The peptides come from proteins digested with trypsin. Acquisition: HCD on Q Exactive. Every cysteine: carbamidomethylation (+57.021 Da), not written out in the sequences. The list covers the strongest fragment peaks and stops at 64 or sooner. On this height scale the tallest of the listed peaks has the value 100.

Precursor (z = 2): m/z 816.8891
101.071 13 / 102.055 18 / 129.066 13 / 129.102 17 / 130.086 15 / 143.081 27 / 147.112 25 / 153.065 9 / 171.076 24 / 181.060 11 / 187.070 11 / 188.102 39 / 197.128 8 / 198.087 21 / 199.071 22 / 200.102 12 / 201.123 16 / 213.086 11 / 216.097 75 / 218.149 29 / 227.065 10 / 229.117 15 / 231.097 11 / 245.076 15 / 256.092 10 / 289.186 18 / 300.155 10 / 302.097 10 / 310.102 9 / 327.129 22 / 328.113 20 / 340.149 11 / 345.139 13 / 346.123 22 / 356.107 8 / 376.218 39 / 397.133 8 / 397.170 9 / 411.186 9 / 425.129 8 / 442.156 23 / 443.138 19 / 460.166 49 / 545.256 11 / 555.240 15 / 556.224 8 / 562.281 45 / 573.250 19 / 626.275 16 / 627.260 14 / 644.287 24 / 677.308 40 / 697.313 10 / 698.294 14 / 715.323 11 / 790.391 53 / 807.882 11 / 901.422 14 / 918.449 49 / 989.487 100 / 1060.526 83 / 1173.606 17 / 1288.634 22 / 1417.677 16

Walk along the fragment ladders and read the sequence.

The precursor at m/z 816.8891, charge 2+, has a neutral mass of 1631.764 Da.

y ions in order from the C-terminus, measured from water plus a proton (19.018):
y1 147.112: +128.094 = K
y2 218.149: +71.037 = A
y3 289.186: +71.037 = A
y4 376.218: +87.032 = S
y 562.281: +186.063 = a gap consistent with W, or A + D, or E + G
y 677.308: +115.027 = D
y 790.391: +113.083 = L/I
y 918.449: +128.058 = Q
y 989.487: +71.038 = A
y 1060.526: +71.039 = A
y 1173.606: +113.080 = L/I
y 1288.634: +115.028 = D
y 1417.677: +129.043 = E
Mass difference, last y ion to MH+: 215.09 = a gap consistent with N + T, or Q + S

b series, read from the N-terminus, beginning at a proton (1.007):
b2 216.097: +215.090 = a gap consistent with N + T, or Q + S
b3 345.139: +129.042 = E
b4 460.166: +115.027 = D
b5 573.250: +113.084 = L/I
b6 644.287: +71.037 = A
b7 715.323: +71.036 = A

From these steps alone: [215.090]EDLAAQLD[186.063]SAAK. L is written for L/I.

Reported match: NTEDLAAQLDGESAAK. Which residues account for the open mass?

The gap of 215.090 is NT, calculated 215.091.
The gap of 186.063 is GE, calculated 186.064.
Its calculated mass is 1631.764 Da, and the precursor gives 1631.764.

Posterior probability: 0.99
Peak annotations:
101.071 immonium Q
102.055 immonium E
129.102 y1-H2O
130.086 y1-NH3
143.081 int(AA)
147.112 y1
187.070 int(GE)
188.102 a2
198.087 b2-H2O
199.071 b2-NH3
200.102 int(AQ)
201.123 y2-NH3
213.086 int(TE-H2O)
216.097 b2
218.149 y2
227.065 int(ED-H2O)
229.117 int(DL)
231.097 int(TE)
245.076 int(ED)
289.186 y3
300.155 int(DLA)
302.097 int(DGE)
327.129 b3-H2O
328.113 b3-NH3
345.139 b3
346.123 int(TED)
376.218 y4
442.156 b4-H2O
443.138 b4-NH3
460.166 b4
545.256 y6-NH3
555.240 b5-H2O
556.224 b5-NH3
562.281 y6
573.250 b5
626.275 b6-H2O
627.260 b6-NH3
644.287 b6
677.308 y7
697.313 b7-H2O
698.294 b7-NH3
715.323 b7
790.391 y8
807.882 precursor-H2O^2
901.422 y9-NH3
918.449 y9
989.487 y10
1060.526 y11
1173.606 y12
1288.634 y13
1417.677 y14